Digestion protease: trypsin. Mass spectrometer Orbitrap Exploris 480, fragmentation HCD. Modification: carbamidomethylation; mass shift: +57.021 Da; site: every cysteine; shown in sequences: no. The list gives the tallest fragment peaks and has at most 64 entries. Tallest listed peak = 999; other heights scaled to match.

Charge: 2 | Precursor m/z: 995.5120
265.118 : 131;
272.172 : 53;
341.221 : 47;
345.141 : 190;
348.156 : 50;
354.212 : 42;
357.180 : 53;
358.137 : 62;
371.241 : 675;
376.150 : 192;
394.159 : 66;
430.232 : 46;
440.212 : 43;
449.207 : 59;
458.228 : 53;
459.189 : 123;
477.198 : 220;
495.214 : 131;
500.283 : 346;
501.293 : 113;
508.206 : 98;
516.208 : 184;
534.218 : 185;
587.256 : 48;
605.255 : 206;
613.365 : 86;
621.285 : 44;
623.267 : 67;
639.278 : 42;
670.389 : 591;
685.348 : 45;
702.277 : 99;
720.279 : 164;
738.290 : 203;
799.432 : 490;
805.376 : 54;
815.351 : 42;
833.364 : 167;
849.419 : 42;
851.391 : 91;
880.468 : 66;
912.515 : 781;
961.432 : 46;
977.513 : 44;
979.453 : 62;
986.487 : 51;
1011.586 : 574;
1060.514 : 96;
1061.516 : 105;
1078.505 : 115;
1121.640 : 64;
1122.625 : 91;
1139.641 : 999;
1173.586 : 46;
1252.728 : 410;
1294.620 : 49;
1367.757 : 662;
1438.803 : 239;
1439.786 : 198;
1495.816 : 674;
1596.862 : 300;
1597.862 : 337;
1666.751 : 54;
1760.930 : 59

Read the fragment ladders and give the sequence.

The 2+ precursor ion, m/z 995.5120, has neutral mass 1989.009 Da.

y series (read from the C-terminus; start 19.018, water plus a proton):
y 371.241: +352.223 = an open gap
y 500.283: +129.042 = E
y 613.365: +113.082 = L/I
y 670.389: +57.024 = G
y 799.432: +129.043 = E
y 912.515: +113.083 = L/I
y 1011.586: +99.071 = V
y 1139.641: +128.055 = Q
y 1252.728: +113.087 = L/I
y 1367.757: +115.029 = D
y 1438.803: +71.046 = A
y 1495.816: +57.013 = G
y 1596.862: +101.046 = T
From: last y ion; to: whole peptide (MH+); difference: 393.15 = an open gap

b-ion ladder, read starting at the N-terminus, from a single proton (1.007):
b 394.159: +393.152 = an open gap
b 495.214: +101.055 = T
b 623.267: +128.053 = a gap consistent with Q, or A + G
b 738.290: +115.023 = D
b 1078.505: +340.215 = an open gap

Together the steps give <393.152>TGADLQVLEGLE<352.223>, with each open stretch written as its mass. L is written for L/I.

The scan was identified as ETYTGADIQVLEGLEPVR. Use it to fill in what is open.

The gap of 393.152 is ETY, calculated 393.154.
The gap of 352.223 is PVR, calculated 352.222.
Its calculated mass is 1989.005 Da, and the precursor gives 1989.009.

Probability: 0.99
Ion assignments: 1139.64 (y10); 912.52 (y8); 371.24 (y3); 1495.82 (y14); 1367.76 (y12); 670.39 (y6); 1011.59 (y9); 799.43 (y7); 1252.73 (y11); 500.28 (y4); 1597.86 (y15 M+1); 1596.86 (y15); 1438.80 (y13); 477.20 (b4-H2O); 605.26 (b6-H2O); 738.29 (b7); 376.15 (b3-H2O); 345.14 (internal TGAD); 534.22 (b5-H2O); 833.36 (b8-H2O); 720.28 (b7-H2O); 265.12 (internal TY); 495.21 (b4); 1078.51 (b10); 1122.63 (y10-NH3); 613.37 (y5); 623.27 (b6); 880.47 (y16 2+); 394.16 (b3); 1121.64 (y10-H2O); 357.18 (internal DIQ); 341.22 (internal IQV); 1173.59 (b11-H2O); 961.43 (b9-H2O); 354.21 (y3-NH3)